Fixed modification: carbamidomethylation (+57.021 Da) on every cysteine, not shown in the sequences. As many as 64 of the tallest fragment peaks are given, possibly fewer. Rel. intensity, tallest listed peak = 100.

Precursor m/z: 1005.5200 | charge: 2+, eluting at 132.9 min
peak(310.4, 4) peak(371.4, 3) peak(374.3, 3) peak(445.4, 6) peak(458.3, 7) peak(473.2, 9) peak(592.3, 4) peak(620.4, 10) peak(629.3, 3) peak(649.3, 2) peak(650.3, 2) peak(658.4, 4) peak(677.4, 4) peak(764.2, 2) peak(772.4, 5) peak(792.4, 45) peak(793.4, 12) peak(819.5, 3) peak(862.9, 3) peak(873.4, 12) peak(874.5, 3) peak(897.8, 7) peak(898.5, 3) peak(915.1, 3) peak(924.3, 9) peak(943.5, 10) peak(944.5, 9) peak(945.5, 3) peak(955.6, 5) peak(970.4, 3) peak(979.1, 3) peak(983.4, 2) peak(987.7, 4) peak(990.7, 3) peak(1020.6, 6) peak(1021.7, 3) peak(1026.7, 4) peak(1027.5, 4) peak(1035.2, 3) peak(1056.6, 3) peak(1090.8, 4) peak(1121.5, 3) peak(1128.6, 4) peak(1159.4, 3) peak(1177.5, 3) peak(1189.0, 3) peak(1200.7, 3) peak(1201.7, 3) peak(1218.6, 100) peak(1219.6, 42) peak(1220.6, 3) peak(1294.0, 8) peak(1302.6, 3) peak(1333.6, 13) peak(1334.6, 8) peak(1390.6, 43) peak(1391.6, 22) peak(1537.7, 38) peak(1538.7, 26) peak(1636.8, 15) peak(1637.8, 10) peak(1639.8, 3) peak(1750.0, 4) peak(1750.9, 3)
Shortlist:
1. YPIVFGDPTFTNSLSPVR - 0.99
Theoretical neutral mass: 2009.0258 Da
Share of listed intensity explained: 77%
Bond coverage: 13 of 17
Species: Magallana gigas
Annotation:
* 374.3 = b3
* 445.4 = a4
* 458.3 = y4
* 473.2 = b4
* 592.3 = a5
* 620.4 = b5
* 649.3 = a6
* 658.4 = y6
* 677.4 = b6
* 772.4 = y7
* 792.4 = b7
* 793.4 = b7 13C
* 873.4 = y8
* 874.5 = y8 13C
* 924.3 = y17²⁺
* 1020.6 = y9
* 1021.7 = y9 13C
* 1121.5 = y10
* 1200.7 = y11-H2O
* 1218.6 = y11
* 1219.6 = y11 13C
* 1333.6 = y12
* 1390.6 = y13
* 1391.6 = y13 13C
* 1537.7 = y14
* 1538.7 = y14 13C
* 1636.8 = y15
* 1637.8 = y15 13C
* 1639.8 = b15

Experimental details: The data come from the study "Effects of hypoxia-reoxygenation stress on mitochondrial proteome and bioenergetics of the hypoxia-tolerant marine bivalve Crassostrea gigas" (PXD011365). Organism: Magallana gigas. The sample: material: gill mitochondria; extract: phosphoprotein-enriched mitochondrial proteins. Digest: trypsin. How were the ions fragmented? By CID. Fragment tolerance: 0.5 m/z.